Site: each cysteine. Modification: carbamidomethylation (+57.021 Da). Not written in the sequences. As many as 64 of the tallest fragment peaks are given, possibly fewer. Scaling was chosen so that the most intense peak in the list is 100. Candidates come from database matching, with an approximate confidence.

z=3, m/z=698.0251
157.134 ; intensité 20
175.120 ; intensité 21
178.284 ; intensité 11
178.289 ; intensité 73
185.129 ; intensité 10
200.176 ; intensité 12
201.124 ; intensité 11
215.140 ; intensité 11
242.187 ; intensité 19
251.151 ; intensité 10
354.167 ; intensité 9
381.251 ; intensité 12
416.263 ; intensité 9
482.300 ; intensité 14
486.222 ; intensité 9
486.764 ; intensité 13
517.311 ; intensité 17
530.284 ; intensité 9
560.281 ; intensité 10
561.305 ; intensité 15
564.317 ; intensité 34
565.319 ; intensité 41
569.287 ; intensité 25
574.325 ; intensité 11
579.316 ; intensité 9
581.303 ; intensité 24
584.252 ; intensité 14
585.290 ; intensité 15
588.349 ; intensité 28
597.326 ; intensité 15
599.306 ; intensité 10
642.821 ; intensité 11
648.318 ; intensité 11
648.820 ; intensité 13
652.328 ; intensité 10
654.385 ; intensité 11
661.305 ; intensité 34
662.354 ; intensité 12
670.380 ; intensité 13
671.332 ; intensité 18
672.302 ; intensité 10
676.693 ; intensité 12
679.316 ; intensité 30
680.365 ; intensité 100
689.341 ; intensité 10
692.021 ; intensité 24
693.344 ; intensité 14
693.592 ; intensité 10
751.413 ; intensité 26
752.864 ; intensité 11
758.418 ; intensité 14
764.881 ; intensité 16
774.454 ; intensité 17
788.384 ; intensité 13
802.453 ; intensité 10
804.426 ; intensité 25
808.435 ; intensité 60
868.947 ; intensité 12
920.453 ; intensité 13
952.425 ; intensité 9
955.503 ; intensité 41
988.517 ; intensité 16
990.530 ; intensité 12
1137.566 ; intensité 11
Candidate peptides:
* IHAE[Methyl]VPLSEM[Oxidation]FGYATQLR - 0.85
Mods: methylation on E4 and oxidation on M10 | Chemical formula: C94H146N24O28S | Error: +3.6 ppm | Share of listed intensity explained: 37% | Bond coverage: 11 of 17 | From protein: Elongation factor G (fusA, P0A6N0) | Position in protein: 654-671 | Residues whose order the peaks leave open: I1-H2, A3-V5, P6-L7, S8-E9, Q16-L17
Peak assignments:
175.12,y1
251.15,b2
416.26,y3
486.76,b9-H2O++
517.31,y4
560.28,b10-H2O++
564.32,b5
569.29,b10++
588.35,y5
642.82,b11++
671.33,b12++
676.69,parent-CH4SO+++
692.02,parent-H2O+++
751.41,y6
752.86,b13++
764.88,y13++
774.45,b7
788.38,b14++
808.44,y7
955.50,y8
990.53,b9
1137.57,b10

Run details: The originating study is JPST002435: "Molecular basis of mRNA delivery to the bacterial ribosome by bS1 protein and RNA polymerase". The sample originates from Escherichia coli. The study examines how the 30S ribosomal subunit is recruited to mRNAs by ribosomal protein bS1 and RNA polymerase, combining cryo-EM, single-molecule fluorescence and whole-cell cross-linking mass spectrometry. These runs are peptide size-exclusion fractions of one cross-linked E. coli sample enriched by RNA polymerase (RpoB) pull-down, each injected once or twice. Conditions of this sample: fraction: peptide SEC fraction 8. Enzyme: trypsin. Instrument = Orbitrap Fusion Lumos; fragmentation = HCD.